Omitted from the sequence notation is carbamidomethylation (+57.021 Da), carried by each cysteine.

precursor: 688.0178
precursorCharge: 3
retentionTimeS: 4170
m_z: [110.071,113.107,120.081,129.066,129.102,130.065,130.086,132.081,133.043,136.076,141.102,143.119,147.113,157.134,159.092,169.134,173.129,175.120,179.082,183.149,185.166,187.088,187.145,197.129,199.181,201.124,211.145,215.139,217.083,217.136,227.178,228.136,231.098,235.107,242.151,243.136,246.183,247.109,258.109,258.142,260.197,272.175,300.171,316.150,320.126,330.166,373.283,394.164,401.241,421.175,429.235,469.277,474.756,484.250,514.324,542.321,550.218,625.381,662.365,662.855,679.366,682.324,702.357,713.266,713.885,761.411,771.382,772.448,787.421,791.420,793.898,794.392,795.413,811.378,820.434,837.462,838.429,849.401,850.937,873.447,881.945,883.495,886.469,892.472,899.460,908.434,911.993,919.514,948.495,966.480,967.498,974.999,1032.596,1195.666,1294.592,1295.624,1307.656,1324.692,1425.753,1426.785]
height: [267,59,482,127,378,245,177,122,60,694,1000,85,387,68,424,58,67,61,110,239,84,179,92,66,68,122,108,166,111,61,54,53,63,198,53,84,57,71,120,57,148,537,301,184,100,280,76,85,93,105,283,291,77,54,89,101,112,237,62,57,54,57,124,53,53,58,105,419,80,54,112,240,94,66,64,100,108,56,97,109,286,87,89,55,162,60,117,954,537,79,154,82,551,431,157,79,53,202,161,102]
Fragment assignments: [(147.113, "y1+"), (469.277, "y4+"), (625.381, "y5+"), (772.448, "y6+"), (919.514, "y7+"), (1032.596, "y8+"), (1195.666, "y9+"), (662.855, "y10++"), (1425.753, "y11+"), (838.429, "y13++"), (881.945, "y14++"), (300.171, "b2+"), (129.102, "y1-H2O+"), (130.086, "y1-NH3+"), (258.142, "y2-NH3+"), (966.480, "y15-NH3++"), (272.175, "a2+"), (231.098, "TE internal"), (394.164, "YTE internal"), (120.081, "immonium F"), (136.076, "immonium Y"), (159.092, "immonium W")]
Best match: IWSSYTEYIFFRPPQK (prob. 0.99)
PTMs: none | Molecular formula: C101H140N22O25 | Precursor mass error: -2.1 ppm | Measured neutral mass: 2061.032 Da | Order taken from the database: I1-W2, S4-Y5, P13-Q15

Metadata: Species in the dataset: Homo sapiens and Mus musculus. The proteins were cleaved with trypsin. For these spectra the fragmentation method was HCD.